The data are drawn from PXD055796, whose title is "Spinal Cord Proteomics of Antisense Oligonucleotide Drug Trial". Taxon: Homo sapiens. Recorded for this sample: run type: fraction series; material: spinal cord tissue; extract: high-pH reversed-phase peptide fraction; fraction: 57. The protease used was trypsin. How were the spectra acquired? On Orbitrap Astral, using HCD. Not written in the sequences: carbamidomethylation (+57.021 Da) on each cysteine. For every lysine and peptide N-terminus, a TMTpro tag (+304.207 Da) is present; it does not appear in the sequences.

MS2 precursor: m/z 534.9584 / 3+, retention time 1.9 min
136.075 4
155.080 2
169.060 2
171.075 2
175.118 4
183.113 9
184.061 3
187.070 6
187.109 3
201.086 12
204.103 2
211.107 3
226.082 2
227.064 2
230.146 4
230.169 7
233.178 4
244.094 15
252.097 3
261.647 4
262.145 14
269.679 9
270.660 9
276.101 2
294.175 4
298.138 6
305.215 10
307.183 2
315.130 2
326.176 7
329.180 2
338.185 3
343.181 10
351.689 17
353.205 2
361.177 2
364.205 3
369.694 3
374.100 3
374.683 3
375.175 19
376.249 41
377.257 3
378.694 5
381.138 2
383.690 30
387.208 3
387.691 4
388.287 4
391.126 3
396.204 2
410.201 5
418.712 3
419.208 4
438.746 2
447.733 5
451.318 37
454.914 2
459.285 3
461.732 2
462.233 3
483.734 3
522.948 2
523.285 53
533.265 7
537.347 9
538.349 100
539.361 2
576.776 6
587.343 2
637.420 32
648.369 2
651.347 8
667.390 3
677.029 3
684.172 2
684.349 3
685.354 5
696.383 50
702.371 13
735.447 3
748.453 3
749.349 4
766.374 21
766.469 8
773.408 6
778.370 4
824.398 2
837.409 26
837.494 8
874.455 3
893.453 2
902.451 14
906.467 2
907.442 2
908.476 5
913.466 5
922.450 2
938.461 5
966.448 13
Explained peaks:
mz,ion
187.07,int. DA
187.11,int. VS
201.09,int. AE
244.09,int. QD
269.68,y2 2+
276.10,int. M[Oxidation]Q
305.22,tag ion
315.13,int. QDA
376.25,b1
391.13,int. M[Oxidation]QD
451.32,y1
459.29,b2-CH4SO
523.29,b2
538.35,y2
587.34,b3-CH4SO
637.42,y3
651.35,b3
702.37,b4-CH4SO
748.45,y4-H2O
749.35,b4-NH3
766.37,b4
766.47,y4
773.41,b5-CH4SO
837.41,b5
837.49,y5
902.45,b6-CH4SO
938.46,a6
966.45,b6
First choice: AM[Oxidation]QDAEVSK, high, 99%
Modified residues: oxidation on M2 | Monoisotopic mass: 1601.8580 Da | Precursor mass error: -2.9 ppm | Intensity explained: 55% | Backbone bonds with an ion: 8 of 8 | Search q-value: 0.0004 | From protein: Stress-70 protein, mitochondrial (HSPA9, P38646) | Position in protein: 369-377 | Species: Homo sapiens | Neutral mass: 1601.853 Da | Order not shown by the fragments: none